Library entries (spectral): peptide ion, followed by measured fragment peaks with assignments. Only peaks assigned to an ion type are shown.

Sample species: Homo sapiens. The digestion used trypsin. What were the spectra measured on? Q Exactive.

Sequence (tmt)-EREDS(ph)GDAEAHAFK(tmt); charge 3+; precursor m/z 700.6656
110.07[100] = imm(H)
181.11[14] = int AH-CO
209.10[27] = int AH
230.17[33] = tag ion
258.16[4] = b2²⁺
280.14[5] = int AHA
322.68[3] = b3²⁺
359.21[6] = b1
366.22[15] = y4²⁺
376.28[38] = y1
380.19[21] = b4²⁺
401.74[4] = y5²⁺
414.71[8] = b5-H3PO4²⁺
443.22[4] = b6-H3PO4²⁺
500.73[39] = b7-H3PO4²⁺
515.32[4] = b2
523.34[69] = y2
536.25[7] = b8-H3PO4²⁺
549.72[7] = b7²⁺
594.38[90] = y3
600.77[24] = b9-H3PO4²⁺
627.33[5] = b3-NH3
636.29[10] = b10-H3PO4²⁺
668.01[6] = precursor-H3PO4³⁺
704.82[6] = b11-H3PO4²⁺
731.44[17] = y4
742.35[6] = b4-NH3
759.38[18] = b4
802.48[7] = y5
828.40[5] = b5-H3PO4
1000.45[24] = b7-H3PO4
1002.55[3] = y7
1071.49[4] = b8-H3PO4
1200.53[19] = b9-H3PO4
1271.57[13] = b10-H3PO4
Estimated probability: 0.99